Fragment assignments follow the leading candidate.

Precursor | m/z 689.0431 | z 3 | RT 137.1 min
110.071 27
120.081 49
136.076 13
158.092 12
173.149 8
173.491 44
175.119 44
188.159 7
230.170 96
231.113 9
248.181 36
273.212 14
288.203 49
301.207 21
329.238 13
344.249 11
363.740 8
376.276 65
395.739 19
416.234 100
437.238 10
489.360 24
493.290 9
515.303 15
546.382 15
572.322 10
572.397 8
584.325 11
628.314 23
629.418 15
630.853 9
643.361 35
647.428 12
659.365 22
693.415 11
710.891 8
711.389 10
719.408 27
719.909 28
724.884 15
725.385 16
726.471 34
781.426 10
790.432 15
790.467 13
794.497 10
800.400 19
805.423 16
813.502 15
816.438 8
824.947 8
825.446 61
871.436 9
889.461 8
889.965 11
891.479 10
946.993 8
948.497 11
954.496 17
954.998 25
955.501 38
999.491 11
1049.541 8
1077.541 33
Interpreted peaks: 175.119 y1+ +R; 288.203 y2+ +L; 805.423 y7+; 719.408 y10++ +K(tmt)FQ; 825.446 y12++ +PD; 301.207 b1+ +(tmt)-A; 416.234 b2+ +D; 628.314 b4+ +PD; 493.290 b5++ +K(tmt); 630.853 b7++ +FQ; 659.365 b8++ +G; 724.884 b9++ +M; 781.426 b10++ +I; 824.947 b11++ +S; 889.461 b12++ +E; 158.092 y1-NH3+; 710.891 y10-NH3++; 273.212 a1+; 120.081 immonium F; 230.170 tag ion; 711.389 y10-NH3++ 13C; 719.909 y10++ 13C; 725.385 b9++ 13C; 889.965 b12++ 13C
Plausible peptides:
#1 (tmt)-ADPDK(tmt)FQGMISELR (firm, 99%)
Modifications: a TMT 6/10/11-plex tag on the N-terminus and a TMT 6/10/11-plex tag on K5; Molecular formula: C85[13C]8H151N21[15N]2O27S; Intensity explained: 48%; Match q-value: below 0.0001

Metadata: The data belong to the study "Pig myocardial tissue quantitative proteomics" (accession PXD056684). Source species: Sus scrofa domesticus. Experimental condition: strain: Large White; material: myocardial tissue. The protease here was trypsin. Peptides were fragmented with HCD and the spectra were recorded on Orbitrap Fusion.